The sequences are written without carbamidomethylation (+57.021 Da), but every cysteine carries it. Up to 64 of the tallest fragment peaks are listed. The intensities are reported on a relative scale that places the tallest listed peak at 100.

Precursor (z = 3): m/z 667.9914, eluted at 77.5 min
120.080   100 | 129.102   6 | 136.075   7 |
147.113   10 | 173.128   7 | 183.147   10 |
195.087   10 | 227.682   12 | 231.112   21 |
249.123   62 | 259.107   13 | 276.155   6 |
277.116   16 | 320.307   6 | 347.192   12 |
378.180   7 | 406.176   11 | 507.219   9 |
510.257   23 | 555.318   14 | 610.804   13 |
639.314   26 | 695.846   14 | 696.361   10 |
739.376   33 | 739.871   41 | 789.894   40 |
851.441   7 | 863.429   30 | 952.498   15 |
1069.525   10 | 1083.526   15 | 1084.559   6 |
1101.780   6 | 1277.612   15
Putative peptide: EFFTSIGHMTDLIYAEK, probability 99%
PTMs: none
Chemical formula: C92H136N20O28S
Precursor error: -1.5 ppm
Explained intensity: 83%
Backbone bonds with an ion: 13 of 16
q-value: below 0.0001
From protein: Prolyl 4-hydroxylase subunit alpha-2 (P4HA2, O15460)
Protein positions: 22-38
Measured neutral mass: 2000.952 Da
Stretches of unproven order: E1-F2, D11-I13
Interpreted peaks:
120.080   100 = imm(F) | 129.102   6 = y1-H2O | 136.075   7 = imm(Y) |
147.113   10 = y1 | 173.128   7 = none | 183.147   10 = none |
195.087   10 = internal GH | 227.682   12 = none | 231.112   21 = none |
249.123   62 = a2 | 259.107   13 = b2-H2O | 276.155   6 = y2 |
277.116   16 = b2 | 320.307   6 = none | 347.192   12 = y3 |
378.180   7 = none | 406.176   11 = b3-H2O | 507.219   9 = b4-H2O |
510.257   23 = y4 | 555.318   14 = none | 610.804   13 = y10²⁺ |
639.314   26 = y11²⁺ | 695.846   14 = y12²⁺ | 696.361   10 = none |
739.376   33 = y13²⁺ | 739.871   41 = y13²⁺+i | 789.894   40 = y14²⁺ |
851.441   7 = y7 | 863.429   30 = y15²⁺ | 952.498   15 = y8 |
1069.525   10 = none | 1083.526   15 = y9 | 1084.559   6 = none |
1101.780   6 = none | 1277.612   15 = y11

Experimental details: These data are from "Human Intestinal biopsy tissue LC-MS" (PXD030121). Species of origin: Homo sapiens. The sample: material: colon biopsy tissue; clinical group: severe ulcerative colitis; treatment: none (no infliximab history). Enzyme: trypsin. Which instrument and fragmentation? Orbitrap Exploris 480 and HCD.